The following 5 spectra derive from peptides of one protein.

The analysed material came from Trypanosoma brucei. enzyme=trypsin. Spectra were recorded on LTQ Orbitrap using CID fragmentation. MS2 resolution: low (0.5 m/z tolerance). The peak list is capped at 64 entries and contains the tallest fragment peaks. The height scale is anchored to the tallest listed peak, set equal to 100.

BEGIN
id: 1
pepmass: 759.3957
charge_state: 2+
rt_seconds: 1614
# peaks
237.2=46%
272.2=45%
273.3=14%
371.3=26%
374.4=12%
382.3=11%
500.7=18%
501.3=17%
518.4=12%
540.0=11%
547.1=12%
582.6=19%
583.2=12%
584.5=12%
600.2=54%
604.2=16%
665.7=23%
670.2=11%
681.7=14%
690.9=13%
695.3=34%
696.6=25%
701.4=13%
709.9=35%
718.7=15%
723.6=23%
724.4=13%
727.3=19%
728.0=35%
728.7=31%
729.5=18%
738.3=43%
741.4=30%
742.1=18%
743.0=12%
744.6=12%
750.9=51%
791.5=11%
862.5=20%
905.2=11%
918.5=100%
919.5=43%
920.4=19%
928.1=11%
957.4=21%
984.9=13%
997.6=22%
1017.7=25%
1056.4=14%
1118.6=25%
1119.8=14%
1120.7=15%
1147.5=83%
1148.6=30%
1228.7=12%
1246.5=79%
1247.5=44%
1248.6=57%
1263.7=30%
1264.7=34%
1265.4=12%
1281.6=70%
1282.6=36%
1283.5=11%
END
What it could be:
1. VHYTVGTM(+15.99)IEVPR, very high
Peak identities: 918.5 -> y8, 1147.5 -> b10, 1246.5 -> b11, 1281.6 -> y11, 600.2 -> b5, 237.2 -> b2, 272.2 -> y2, 1247.5 -> b11 M+1, 919.5 -> y8 M+1, 1282.6 -> y11 M+1, 709.9 -> y12^2+, 1148.6 -> b10 M+1, 1263.7 -> y11-18, 371.3 -> y3, 1118.6 -> y10, 1017.7 -> y9, 501.3 -> b4, 1228.7 -> b11-18, 382.3 -> b3-18, 905.2 -> b8

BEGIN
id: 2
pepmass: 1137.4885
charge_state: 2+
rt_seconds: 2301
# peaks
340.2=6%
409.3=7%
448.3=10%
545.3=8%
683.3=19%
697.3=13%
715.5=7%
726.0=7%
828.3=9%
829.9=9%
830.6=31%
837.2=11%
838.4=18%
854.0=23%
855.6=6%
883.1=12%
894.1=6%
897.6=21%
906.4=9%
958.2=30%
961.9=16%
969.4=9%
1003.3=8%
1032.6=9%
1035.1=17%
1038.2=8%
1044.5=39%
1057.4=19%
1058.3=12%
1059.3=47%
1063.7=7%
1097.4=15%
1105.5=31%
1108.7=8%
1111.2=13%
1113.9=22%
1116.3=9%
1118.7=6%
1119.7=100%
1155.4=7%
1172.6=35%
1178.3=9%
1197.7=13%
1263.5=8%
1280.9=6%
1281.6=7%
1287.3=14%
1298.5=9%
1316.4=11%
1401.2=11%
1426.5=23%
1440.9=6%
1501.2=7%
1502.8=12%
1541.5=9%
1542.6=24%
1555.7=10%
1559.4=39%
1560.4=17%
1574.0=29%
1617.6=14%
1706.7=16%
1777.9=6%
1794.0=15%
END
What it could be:
1. ADFFSFGTNDLTQM(+15.99)GC(+57.02)GFSR, very high
Peak identities: 1059.3 -> y9, 1044.5 -> y18^2+, 1559.4 -> y14, 1172.6 -> y10, 830.6 -> y7, 958.2 -> y8, 1542.6 -> y14-17, 1426.5 -> b13-18, 854.0 -> y15^2+, 897.6 -> y16^2+, 683.3 -> y6, 1560.4 -> y14 M+1, 1706.7 -> y15, 1287.3 -> y11, 697.3 -> b6-18, 1502.8 -> y13, 1316.4 -> b12, 448.3 -> y4-18, 969.4 -> b9-18, 1298.5 -> b12-18, 1155.4 -> y10-17, 409.3 -> y3, 715.5 -> b6

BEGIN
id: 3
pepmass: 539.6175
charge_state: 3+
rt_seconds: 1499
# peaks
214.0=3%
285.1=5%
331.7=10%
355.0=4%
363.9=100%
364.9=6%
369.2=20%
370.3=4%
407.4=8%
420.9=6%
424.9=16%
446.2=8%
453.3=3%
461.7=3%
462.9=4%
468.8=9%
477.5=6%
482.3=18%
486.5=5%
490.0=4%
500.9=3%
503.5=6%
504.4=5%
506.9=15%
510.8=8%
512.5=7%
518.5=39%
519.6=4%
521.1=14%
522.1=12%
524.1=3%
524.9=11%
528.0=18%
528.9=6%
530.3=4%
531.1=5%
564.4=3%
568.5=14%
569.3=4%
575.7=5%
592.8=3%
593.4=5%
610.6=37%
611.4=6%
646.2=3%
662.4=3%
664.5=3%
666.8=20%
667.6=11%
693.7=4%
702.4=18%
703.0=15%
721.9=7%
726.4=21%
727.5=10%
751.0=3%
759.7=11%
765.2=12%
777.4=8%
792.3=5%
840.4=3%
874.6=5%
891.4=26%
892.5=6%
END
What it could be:
1. VNALHELNPM(+15.99)LGHR, very high
Peak identities: 363.9 -> y6^2+, 610.6 -> y10^2+, 891.4 -> b8, 726.4 -> y6, 666.8 -> y11^2+, 369.2 -> y3, 482.3 -> y4, 702.4 -> y12^2+, 506.9 -> y13^3+, 568.5 -> b10^2+, 759.7 -> y13^2+, 727.5 -> y6 M+1, 468.8 -> y12^3+ or y8-17^2+, 407.4 -> y10^3+, 446.2 -> b8^2+, 777.4 -> b7, 721.9 -> b13^2+, 477.5 -> y8^2+, 892.5 -> b8 M+1, 420.9 -> y7^2+, 285.1 -> b3, 370.3 -> y3 M+1, 840.4 -> y7, 214.0 -> b2

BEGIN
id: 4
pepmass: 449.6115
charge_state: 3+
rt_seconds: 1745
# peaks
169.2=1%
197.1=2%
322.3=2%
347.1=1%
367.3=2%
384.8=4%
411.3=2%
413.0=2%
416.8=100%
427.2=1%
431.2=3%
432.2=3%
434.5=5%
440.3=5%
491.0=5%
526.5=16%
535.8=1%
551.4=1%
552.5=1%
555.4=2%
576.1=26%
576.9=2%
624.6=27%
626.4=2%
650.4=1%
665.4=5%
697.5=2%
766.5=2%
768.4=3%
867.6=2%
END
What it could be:
1. VPVAIVAAAHASIK, very high
Peak identities: 416.8 -> y13^3+, 624.6 -> y13^2+, 576.1 -> y12^2+, 526.5 -> y11^2+, 434.5 -> y9^2+, 491.0 -> y10^2+, 384.8 -> y8^2+, 768.4 -> y8, 867.6 -> y9, 626.4 -> y6, 697.5 -> y7, 367.3 -> b4

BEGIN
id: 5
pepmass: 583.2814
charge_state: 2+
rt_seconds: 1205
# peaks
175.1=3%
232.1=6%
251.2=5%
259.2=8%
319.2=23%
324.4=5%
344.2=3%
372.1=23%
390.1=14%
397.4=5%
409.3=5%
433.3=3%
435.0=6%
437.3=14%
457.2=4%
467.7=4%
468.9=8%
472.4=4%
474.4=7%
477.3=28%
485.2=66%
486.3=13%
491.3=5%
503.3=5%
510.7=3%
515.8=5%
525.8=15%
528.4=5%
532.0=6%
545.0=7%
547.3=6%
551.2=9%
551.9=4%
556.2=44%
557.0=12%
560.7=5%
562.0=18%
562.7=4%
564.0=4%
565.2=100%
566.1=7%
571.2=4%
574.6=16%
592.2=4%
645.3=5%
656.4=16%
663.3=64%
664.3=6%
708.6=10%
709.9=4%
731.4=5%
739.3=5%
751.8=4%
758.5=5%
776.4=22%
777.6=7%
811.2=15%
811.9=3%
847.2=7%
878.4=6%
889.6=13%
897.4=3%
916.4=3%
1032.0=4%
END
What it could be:
1. EM(+15.99)ILADSASGR, very high
Peak identities: 485.2 -> b4-18, 663.3 -> y7, 556.2 -> b5-18, 477.3 -> y5, 372.1 -> b3-18, 319.2 -> y3, 776.4 -> y8 or b7, 574.6 -> precursor-18^2+, 390.1 -> b3 or y4, 889.6 -> y9, 486.3 -> b4-18 M+1, 557.0 -> b5-18 M+1, 259.2 -> b2-18, 232.1 -> y2, 664.3 -> y7 M+1, 503.3 -> b4, 645.3 -> y7-18, 592.2 -> y6, 175.1 -> y1, 916.4 -> b9-18

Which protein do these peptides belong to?
Pyruvate, phosphate dikinase (Tb11.02.4150, Q385E1).

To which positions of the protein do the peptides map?
EMILADSASGR (603-613), VNALHELNPMLGHR (678-691), VHYTVGTMIEVPR (761-773), ADFFSFGTNDLTQMGCGFSR (785-804), VPVAIVAAAHASIK (884-897).

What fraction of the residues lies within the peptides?
The peptides include 72 of the 913 residues of the protein (8%).